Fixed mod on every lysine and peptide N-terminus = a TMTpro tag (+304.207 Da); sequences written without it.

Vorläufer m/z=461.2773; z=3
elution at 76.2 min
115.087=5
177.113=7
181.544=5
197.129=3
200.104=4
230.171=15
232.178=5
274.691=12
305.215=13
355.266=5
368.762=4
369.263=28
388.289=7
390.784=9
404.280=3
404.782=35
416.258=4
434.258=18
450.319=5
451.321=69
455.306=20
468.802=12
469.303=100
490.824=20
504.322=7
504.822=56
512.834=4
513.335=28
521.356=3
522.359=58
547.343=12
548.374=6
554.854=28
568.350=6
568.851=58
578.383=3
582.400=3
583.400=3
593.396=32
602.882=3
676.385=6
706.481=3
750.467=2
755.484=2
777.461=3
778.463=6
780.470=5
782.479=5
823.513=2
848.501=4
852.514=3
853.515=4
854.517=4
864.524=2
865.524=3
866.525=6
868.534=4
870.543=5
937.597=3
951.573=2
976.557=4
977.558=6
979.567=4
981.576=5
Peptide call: ELETGPK
Estimated confidence: 0.90
Modifications: only the fixed ones; Elemental formula: C49[13C]14H106N10[15N]4O19; Theoretical neutral mass: 1380.8110 Da; Precursor error: -0.7 ppm; Protein: Src substrate cortactin (Cttn, Q60598); Taxon: Mus musculus
Annotation: 451.321 = y1, 548.374 = y2, 274.691 = y2++, 434.258 = b1, 547.343 = b2, 676.385 = b3, 305.215 = tag ion

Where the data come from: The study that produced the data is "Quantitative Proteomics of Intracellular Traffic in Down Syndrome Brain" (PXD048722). The sample derives from Mus musculus. Sample conditions: strain: Ts65Dn x B6C3F1 offspring; material: cerebral cortex synaptic fraction; extract: Triton-insoluble synaptic fraction. Peptides were generated by digestion with trypsin. Data acquired on Orbitrap Fusion.